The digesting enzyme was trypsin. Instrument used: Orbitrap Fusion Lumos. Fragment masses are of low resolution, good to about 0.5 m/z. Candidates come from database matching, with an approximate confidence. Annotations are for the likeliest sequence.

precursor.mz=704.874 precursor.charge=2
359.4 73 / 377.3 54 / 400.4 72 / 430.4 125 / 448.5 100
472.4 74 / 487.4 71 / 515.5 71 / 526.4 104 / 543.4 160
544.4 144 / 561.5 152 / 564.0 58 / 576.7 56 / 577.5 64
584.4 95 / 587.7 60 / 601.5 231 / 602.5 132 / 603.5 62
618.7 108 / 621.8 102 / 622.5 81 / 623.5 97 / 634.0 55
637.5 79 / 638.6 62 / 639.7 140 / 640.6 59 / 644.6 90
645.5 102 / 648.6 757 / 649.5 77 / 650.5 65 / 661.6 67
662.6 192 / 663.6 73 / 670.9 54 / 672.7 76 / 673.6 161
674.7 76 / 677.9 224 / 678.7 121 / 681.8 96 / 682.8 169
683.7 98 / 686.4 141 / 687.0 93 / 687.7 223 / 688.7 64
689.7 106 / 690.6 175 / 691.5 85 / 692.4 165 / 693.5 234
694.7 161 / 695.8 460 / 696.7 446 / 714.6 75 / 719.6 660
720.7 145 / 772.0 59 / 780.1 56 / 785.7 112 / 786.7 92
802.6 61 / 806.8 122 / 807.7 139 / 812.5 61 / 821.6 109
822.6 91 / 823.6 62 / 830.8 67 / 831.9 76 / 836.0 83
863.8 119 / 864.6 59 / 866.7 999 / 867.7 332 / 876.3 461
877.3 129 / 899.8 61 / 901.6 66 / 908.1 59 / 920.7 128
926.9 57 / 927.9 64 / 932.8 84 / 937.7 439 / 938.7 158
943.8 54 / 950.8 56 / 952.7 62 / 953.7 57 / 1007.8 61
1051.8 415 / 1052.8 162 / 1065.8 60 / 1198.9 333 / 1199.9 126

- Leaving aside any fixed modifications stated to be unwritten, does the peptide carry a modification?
  No modifications to list.

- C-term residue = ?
  Arginine (R)

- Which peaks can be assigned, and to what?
  m/z 377.3: y3 +MAR
m/z 448.5: y4 +A
m/z 561.5: y5 +L
m/z 662.6: y6 +T
m/z 719.6: y7 +G
m/z 866.7: y8 +F
m/z 937.7: y9 +A
m/z 1051.8: y10 +N
m/z 1198.9: y11 +F
m/z 648.6: y12++ +P
m/z 472.4: b4
m/z 543.4: b5 +A
m/z 690.6: b6 +F
m/z 359.4: y3-H2O
m/z 430.4: y4-H2O
m/z 644.6: y6-H2O
m/z 645.5: y6-NH3
m/z 920.7: y9-NH3
m/z 526.4: b5-NH3
m/z 673.6: b6-NH3
m/z 943.8: b9-H2O
m/z 515.5: a5
m/z 695.8: precursor-H2O++
m/z 663.6: y6 isotope
m/z 674.7: b6-NH3 isotope
m/z 691.5: b6 isotope
m/z 720.7: y7 isotope
m/z 867.7: y8 isotope
m/z 938.7: y9 isotope
m/z 1052.8: y10 isotope
m/z 1199.9: y11 isotope

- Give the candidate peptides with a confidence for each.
  LPFNAFGTLAMAR
Match confidence: 99%
Alternatives: none

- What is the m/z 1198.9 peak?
  Ion: y11. m/z: 1198.9. Corresponds to the last 11 residues (FNAFGTLAMAR), charge 1+.

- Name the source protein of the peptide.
  peptidylprolyl isomerase (SELMODRAFT_413851, D8RQF0), residues 610 to 622.

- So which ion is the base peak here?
  The ion at m/z 866.7 is y8, corresponding to the last 8 residues (FGTLAMAR), charge 1+.